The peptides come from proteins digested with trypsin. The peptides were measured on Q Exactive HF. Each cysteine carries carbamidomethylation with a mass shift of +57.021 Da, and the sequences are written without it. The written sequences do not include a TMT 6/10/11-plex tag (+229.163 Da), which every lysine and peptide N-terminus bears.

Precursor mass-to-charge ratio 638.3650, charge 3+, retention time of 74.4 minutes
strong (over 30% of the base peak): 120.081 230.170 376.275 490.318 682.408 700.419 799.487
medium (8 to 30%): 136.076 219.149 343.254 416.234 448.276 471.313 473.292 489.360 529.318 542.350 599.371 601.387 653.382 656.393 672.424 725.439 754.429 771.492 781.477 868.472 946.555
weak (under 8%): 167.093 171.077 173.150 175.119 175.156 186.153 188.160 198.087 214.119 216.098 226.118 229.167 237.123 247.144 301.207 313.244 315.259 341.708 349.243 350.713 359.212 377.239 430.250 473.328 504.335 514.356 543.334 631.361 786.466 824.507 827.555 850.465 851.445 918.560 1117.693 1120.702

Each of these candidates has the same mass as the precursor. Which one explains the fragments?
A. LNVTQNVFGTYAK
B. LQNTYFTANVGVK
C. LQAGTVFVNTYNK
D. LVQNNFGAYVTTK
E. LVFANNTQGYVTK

(C)

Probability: 90%
Matched peaks:
120.081,Imm-F
136.076,Imm-Y
198.087,NT-H2O internal
214.119,VN internal
216.098,NT internal
219.149,VF-CO internal
230.170,cleaved tag
247.144,VF internal
315.259,a(1)+
343.254,b(1)+
376.275,y(1)+
471.313,b(2)+
473.292,y(2)-NH3+
490.318,y(2)+
514.356,a(3)+
542.350,b(3)+
599.371,b(4)+
653.382,y(3)+
672.424,a(5)+
682.408,b(5)-H2O+
700.419,b(5)+
754.429,y(4)+
771.492,a(6)+
781.477,b(6)-H2O+
799.487,b(6)+
850.465,y(5)-H2O+
851.445,y(5)-NH3+
868.472,y(5)+
918.560,a(7)+
946.555,b(7)+